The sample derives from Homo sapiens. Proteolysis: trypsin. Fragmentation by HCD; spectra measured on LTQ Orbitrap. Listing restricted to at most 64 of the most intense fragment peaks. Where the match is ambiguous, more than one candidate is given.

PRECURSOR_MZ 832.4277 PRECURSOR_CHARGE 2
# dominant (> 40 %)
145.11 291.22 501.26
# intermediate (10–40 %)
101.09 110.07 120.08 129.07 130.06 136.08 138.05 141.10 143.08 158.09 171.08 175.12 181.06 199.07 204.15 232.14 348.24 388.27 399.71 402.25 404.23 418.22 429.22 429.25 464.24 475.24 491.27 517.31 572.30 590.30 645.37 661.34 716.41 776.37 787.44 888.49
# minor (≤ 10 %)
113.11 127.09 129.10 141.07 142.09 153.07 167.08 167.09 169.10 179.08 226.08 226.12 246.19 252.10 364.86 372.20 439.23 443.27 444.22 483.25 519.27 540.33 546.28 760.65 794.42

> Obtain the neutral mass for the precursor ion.
With 1.00728 as the proton mass, (m/z − 1.00728) × 2 = 1662.841 Da.

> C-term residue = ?
Arginine, i.e. R.

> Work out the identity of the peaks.
y1 = 175.12, y3 = 404.23, y4 = 517.31, y5 = 645.37, y6 = 716.41, y7 = 787.44, y8 = 888.49, b1 = 232.14, b2 = 418.22, b3 = 519.27, b4 = 590.30, b5 = 661.34, b6 = 776.37, y1-NH3 = 158.09, b3-H2O = 501.26, b4-H2O = 572.30, a1 = 204.15, a3 = 491.27, intact tag = 145.11

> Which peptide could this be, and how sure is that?
(+144.10)-SWTAADTAAQITQR (prob. 99%)